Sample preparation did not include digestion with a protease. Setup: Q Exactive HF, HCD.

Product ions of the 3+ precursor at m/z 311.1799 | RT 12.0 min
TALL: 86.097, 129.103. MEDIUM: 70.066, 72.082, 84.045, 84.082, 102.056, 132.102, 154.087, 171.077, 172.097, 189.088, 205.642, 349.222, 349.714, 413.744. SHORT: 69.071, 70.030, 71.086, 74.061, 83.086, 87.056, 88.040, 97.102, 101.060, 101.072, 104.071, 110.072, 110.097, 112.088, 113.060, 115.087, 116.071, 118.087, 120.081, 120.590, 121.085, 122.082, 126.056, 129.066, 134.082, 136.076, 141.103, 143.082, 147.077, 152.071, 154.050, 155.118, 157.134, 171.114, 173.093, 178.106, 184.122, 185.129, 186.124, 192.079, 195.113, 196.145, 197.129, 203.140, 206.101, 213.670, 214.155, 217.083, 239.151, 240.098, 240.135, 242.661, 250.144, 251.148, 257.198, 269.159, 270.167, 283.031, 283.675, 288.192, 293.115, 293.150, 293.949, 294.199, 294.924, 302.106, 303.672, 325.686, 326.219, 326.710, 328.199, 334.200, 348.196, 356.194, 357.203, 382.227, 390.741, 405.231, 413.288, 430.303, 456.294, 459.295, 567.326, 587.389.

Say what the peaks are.
immonium L/I 86.097, a2 189.088, y1 132.102, immonium K-NH3 84.082, immonium E 102.056, y7-NH3^2+ 349.714, y8-H2O^2+ 413.744, immonium E-H2O 84.045, b2 217.083, y2 203.140, y5 459.295, immonium Q 101.072, internal GKAA 328.199, y6 587.389, b7-H2O^2+ 356.194, y2-H2O 185.129, y6^2+ 294.199

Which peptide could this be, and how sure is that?
SEQKGKAAL 0.98